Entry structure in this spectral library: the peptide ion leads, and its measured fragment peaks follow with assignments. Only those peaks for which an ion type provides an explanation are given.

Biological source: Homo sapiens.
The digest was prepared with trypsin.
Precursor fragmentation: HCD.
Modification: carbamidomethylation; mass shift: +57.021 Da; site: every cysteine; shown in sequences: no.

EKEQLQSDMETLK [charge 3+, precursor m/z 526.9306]
(101.072,287) imm(Q)
(102.056,163) a(1)
(104.054,109) imm(M)
(129.103,999) y(1)-H2O
(130.087,245) y(1)-NH3
(147.114,616) y(1)
(240.136,252) b(2)-H2O
(260.199,93) y(2)
(386.204,84) internal KEQ
(467.227,73) y(8)-H2O^2
(490.290,157) y(4)
(497.238,304) b(4)-H2O
(610.325,134) b(5)-H2O
(621.326,352) y(5)
(736.358,260) y(6)
(823.391,438) y(7)
(934.422,168) y(8)-NH3
Estimated confidence: 99%

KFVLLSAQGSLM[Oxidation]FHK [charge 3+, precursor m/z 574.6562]
(101.072,372) imm(Q)
(110.072,698) imm(H)
(120.081,530) imm(F)
(129.103,999) y(1)-H2O
(130.087,93) y(1)-NH3
(147.113,210) y(1)
(259.145,63) b(2)-NH3
(266.162,154) y(2)-H2O
(284.173,220) y(2)
(357.229,66) b(3)-H2O
(360.229,86) internal FVL
(375.241,145) b(3)
(431.241,164) y(3)
(432.172,64) internal M[Oxidation]FH
(473.727,62) y(8)-NH3^2
(488.324,290) b(4)
(514.279,88) y(4)-CH4SO
(601.409,215) b(5)
(670.430,198) b(6)-H2O
(688.441,250) b(6)
(691.361,89) y(5)
(714.398,68) y(6)-CH4SO
(759.478,238) b(7)
(771.417,338) y(7)-CH4SO
(778.393,80) y(6)
(835.416,472) y(7)
(946.451,153) y(8)-NH3
(1034.510,95) y(9)
(1121.545,188) y(10)
Estimated confidence: 99%